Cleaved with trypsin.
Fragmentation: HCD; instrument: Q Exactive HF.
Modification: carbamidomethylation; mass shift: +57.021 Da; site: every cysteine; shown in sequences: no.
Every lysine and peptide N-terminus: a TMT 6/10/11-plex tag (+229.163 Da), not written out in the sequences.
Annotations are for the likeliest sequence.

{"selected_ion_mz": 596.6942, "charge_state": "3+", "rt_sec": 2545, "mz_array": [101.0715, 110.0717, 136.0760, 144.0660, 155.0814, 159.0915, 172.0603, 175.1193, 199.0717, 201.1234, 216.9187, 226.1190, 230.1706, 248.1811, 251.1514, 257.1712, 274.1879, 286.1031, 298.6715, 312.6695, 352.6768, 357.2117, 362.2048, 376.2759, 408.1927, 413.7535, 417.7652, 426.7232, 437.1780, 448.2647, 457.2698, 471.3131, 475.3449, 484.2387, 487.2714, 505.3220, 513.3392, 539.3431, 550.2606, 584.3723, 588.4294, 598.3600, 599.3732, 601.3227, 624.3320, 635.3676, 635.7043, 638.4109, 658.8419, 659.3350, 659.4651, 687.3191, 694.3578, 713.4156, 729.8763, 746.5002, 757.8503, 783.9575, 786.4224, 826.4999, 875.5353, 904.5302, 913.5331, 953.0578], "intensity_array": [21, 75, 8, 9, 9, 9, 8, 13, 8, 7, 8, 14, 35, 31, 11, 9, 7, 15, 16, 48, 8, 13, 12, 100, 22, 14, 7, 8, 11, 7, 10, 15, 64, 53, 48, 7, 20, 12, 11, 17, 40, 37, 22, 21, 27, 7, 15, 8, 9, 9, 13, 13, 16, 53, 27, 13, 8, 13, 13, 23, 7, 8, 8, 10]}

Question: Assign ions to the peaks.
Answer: {"376.2759": "y1 +K", "475.3449": "y2 +V", "588.4294": "y3 +L", "659.4651": "y4 +A", "746.5002": "y5 +S", "875.5353": "y6 +E", "471.3131": "b3 +LGA", "599.3732": "b4 +Q", "713.4156": "b5 +N", "826.4999": "b6 +L", "913.5331": "b7 +S", "101.0715": "Imm-Q", "230.1706": "whole tag"}

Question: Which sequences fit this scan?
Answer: LGAQNLSESALVK - firm, 99%

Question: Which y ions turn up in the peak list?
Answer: y1, y2, y3, y4, y5 and y6.

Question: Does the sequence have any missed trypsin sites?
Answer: None were missed.